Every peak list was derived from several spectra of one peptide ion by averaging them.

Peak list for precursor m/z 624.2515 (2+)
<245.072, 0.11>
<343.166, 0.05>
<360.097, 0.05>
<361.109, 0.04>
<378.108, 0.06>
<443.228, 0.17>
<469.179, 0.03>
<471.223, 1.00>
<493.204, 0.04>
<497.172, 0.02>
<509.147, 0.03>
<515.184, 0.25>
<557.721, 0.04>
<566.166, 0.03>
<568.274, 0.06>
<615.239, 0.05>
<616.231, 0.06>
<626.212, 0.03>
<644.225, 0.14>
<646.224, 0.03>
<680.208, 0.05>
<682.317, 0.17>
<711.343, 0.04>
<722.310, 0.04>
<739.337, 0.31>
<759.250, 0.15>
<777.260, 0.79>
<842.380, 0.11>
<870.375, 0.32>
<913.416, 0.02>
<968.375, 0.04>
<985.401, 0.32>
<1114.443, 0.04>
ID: RDAQPGGGMDED
Assignment confidence: secure
Mods: none | Formula: C47H74N16O22S | Calculated monoisotopic mass: 1246.4884 Da | Cleavages seen: 8 of 11
Peak labels:
378.108,y3
509.147,y4
566.166,y5
680.208,y7
777.260,y8
343.166,b3
471.223,b4
568.274,b5
682.317,b7
739.337,b8
870.375,b9
985.401,b10
493.204,b10^2+
1114.443,b11
557.721,b11^2+
245.072,y2-H2O
360.097,y3-H2O
759.250,y8-H2O
722.310,b8-NH3
968.375,b10-NH3
443.228,a4
711.343,a8
842.380,a9
615.239,parent-H2O^2+
361.109,internal GGMD
515.184,internal PGGGMD

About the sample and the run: Taxonomy: Zea mays. Fragmentation mode: CID.